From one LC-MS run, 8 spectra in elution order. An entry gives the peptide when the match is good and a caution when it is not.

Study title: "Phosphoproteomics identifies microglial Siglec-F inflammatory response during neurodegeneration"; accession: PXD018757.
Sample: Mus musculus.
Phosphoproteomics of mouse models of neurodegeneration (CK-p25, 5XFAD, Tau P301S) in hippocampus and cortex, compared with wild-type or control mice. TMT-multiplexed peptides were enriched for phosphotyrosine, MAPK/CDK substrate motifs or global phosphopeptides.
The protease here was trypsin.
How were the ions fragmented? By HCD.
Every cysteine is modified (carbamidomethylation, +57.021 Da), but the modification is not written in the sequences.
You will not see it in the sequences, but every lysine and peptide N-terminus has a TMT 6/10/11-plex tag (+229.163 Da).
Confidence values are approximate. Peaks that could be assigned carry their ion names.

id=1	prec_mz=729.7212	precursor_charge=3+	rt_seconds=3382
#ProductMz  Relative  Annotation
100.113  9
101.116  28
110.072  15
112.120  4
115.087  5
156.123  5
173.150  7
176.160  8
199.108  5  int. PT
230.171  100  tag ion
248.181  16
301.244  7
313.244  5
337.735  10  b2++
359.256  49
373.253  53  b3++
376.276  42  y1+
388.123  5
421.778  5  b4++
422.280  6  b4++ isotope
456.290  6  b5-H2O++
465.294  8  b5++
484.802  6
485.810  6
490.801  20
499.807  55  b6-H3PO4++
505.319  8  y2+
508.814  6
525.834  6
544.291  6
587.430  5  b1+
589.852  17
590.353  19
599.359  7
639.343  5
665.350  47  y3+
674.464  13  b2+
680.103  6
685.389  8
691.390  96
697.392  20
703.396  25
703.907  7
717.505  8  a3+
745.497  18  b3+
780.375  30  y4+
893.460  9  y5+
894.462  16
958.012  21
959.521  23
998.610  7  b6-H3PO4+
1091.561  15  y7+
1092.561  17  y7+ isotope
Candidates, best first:
  KSAPSS[Phospho]PTLDCEK 0.85
  KSAPS[Phospho]SPTLDCEK 0.10
Theoretical neutral mass: 2186.1263 Da; Precursor error: +7.1 ppm; Matched intensity: 49%; Observed mass: 2186.142 Da

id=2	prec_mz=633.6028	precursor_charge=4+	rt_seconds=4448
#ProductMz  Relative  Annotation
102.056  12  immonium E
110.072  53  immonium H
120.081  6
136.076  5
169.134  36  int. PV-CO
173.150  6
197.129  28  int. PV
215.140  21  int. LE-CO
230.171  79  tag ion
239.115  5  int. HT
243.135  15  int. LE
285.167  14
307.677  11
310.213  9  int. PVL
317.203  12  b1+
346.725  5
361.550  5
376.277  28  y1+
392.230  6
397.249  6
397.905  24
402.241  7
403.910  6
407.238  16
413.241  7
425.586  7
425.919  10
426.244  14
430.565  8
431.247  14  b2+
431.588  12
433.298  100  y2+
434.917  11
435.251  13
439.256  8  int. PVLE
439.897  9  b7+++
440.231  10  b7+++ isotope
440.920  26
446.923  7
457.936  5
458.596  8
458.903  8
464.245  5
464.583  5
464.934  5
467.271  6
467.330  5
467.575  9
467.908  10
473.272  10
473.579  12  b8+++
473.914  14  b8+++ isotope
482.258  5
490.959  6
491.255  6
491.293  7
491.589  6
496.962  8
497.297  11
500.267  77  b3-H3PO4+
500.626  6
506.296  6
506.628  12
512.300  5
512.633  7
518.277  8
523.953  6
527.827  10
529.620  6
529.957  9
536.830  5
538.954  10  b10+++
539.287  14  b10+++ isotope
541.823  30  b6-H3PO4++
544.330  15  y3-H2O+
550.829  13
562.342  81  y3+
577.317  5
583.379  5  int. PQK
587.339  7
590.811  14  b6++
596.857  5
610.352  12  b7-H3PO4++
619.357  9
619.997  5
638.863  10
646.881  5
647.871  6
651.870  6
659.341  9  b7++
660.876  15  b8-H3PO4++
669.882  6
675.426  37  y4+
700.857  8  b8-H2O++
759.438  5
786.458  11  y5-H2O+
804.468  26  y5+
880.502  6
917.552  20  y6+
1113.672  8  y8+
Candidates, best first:
  SNS[Phospho]PQKHTPVLELEGK 0.98
Theoretical neutral mass: 2530.3765 Da; Precursor error: +2.2 ppm; Matched intensity: 62%; Observed mass: 2530.382 Da

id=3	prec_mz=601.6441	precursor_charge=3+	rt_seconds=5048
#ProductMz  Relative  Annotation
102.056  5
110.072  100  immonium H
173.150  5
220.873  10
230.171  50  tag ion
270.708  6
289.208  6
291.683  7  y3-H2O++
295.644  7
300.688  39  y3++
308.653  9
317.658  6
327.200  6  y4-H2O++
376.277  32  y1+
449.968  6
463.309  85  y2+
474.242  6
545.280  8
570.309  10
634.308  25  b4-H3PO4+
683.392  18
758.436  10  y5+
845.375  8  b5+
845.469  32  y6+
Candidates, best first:
  S[Phospho]TSM[Oxidation]LISSAHSK 0.45
  STS[Phospho]M[Oxidation]LISSAHSK 0.30
  ST[Phospho]SM[Oxidation]LISSAHSK 0.20
Observed mass: 1801.910 Da

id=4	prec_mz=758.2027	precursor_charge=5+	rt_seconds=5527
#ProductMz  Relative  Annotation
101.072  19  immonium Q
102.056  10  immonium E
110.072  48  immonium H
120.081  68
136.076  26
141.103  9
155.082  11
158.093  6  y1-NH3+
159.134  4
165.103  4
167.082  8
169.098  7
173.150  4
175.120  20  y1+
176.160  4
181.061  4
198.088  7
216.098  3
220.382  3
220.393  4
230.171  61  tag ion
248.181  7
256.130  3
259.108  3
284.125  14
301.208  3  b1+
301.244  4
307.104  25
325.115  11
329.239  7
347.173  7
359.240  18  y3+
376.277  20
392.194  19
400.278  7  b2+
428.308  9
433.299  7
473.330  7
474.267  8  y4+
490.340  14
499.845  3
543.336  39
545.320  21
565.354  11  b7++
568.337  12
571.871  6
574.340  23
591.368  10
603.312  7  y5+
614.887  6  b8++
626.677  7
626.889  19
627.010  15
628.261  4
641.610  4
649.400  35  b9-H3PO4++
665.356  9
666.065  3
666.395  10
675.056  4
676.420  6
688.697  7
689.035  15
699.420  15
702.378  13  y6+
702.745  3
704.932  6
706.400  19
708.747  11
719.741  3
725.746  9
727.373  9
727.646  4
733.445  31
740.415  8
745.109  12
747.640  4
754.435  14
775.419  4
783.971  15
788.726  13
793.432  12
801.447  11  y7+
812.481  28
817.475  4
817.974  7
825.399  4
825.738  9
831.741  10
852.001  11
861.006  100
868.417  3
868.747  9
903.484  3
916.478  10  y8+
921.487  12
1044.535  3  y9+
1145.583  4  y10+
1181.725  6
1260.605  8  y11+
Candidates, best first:
  AVVKEGSVS[Phospho]PKEDGAHPADTQDVVEDALR 0.98
Theoretical neutral mass: 3785.9445 Da; Precursor error: +8.6 ppm; Matched intensity: 25%; Observed mass: 3785.977 Da

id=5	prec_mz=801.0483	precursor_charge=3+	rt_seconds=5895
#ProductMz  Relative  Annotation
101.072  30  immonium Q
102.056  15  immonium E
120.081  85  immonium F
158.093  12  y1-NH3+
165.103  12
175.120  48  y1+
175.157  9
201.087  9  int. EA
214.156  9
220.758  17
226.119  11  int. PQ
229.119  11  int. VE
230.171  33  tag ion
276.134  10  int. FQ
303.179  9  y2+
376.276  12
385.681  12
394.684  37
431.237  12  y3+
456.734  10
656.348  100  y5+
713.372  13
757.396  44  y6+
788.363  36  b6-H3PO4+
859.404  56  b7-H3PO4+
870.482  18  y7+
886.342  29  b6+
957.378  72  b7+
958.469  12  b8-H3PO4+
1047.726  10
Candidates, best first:
  ASDS[Phospho]TDAVEAFQLTPQQQR 0.45
  AS[Phospho]DSTDAVEAFQLTPQQQR 0.40
  ASDST[Phospho]DAVEAFQLTPQQQR 0.15
Observed mass: 2400.123 Da

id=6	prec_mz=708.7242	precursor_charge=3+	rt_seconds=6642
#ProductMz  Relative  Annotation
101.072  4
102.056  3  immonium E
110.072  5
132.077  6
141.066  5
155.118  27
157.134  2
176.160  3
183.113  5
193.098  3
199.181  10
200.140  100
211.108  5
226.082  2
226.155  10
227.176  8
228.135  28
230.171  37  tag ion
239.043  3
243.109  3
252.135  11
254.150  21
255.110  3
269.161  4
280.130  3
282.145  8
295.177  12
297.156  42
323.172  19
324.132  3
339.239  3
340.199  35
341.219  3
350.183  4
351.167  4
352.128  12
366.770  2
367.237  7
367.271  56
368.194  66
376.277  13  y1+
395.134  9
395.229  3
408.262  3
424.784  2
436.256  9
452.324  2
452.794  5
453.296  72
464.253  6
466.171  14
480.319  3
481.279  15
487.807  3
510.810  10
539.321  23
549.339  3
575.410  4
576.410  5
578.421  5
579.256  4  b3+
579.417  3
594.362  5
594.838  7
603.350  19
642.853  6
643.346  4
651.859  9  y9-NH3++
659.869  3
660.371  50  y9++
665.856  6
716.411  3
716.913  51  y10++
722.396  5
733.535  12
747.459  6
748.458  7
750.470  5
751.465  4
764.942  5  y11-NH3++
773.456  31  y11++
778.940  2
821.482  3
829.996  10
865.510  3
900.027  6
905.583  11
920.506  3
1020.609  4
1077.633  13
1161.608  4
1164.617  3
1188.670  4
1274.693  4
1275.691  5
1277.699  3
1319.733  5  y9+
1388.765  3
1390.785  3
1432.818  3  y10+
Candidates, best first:
  M[Oxidation]SDILLELLCVSEK 0.30
  HAFNAKDMNSLVYR 0.20
  other 0.50
Observed mass: 2123.151 Da

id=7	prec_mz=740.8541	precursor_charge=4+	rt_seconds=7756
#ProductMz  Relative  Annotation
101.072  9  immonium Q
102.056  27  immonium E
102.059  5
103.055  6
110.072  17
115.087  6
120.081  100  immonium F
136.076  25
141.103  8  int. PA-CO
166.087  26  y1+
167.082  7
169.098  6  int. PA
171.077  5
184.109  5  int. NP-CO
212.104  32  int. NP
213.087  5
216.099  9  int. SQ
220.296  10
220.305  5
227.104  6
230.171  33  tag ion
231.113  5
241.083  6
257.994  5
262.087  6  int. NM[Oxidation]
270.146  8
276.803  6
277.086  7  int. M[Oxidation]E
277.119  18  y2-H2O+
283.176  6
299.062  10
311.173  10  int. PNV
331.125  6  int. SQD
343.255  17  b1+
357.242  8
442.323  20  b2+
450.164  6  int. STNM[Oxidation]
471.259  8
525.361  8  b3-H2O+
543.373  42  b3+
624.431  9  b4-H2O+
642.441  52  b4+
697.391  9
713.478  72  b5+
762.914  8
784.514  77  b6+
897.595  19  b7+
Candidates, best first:
  IVTVAAISQDSNPAT[Phospho]PNVSTNM[Oxidation]EEF 0.30
  IVTVAAIS[Phospho]QDSNPATPNVSTNM[Oxidation]EEF 0.25
  IVTVAAISQDSNPATPNVS[Phospho]TNM[Oxidation]EEF 0.15
  IVTVAAISQDS[Phospho]NPATPNVSTNM[Oxidation]EEF 0.10
  other 0.20
Observed mass: 2959.387 Da

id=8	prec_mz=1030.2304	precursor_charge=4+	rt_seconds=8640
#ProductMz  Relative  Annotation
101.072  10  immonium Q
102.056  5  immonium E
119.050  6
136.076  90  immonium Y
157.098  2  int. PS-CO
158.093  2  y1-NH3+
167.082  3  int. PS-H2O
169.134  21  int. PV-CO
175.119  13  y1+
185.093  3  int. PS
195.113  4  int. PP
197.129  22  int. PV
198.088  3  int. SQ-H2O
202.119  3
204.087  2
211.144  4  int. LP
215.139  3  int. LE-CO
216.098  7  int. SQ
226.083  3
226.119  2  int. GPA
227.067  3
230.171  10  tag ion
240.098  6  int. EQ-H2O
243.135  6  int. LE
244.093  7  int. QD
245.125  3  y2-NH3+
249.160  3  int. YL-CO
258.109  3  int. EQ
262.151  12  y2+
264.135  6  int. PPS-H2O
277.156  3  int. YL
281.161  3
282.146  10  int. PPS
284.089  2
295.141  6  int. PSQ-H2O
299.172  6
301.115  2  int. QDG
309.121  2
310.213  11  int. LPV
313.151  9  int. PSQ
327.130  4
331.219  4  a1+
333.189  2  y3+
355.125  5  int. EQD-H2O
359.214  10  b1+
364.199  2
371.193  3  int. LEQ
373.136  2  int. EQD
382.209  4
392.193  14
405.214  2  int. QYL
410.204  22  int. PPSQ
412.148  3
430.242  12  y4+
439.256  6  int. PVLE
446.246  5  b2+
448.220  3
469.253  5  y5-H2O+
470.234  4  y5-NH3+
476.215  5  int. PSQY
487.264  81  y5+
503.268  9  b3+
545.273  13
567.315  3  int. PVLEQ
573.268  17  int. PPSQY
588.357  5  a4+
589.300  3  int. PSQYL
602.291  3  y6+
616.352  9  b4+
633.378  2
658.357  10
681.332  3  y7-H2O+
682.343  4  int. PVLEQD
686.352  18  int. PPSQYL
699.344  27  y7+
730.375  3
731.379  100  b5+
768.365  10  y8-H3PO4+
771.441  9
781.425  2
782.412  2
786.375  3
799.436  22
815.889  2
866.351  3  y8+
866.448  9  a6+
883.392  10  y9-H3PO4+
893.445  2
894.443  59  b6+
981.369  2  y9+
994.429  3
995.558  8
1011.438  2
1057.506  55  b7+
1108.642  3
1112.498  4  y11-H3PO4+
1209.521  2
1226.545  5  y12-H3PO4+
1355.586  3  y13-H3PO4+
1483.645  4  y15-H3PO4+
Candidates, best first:
  ESGLDYYPPSQYLLPVLEQDGAENTQDS[Phospho]PDGPASR 0.99
Theoretical neutral mass: 4116.8680 Da; Precursor error: +5.9 ppm; Matched intensity: 84%; Observed mass: 4116.892 Da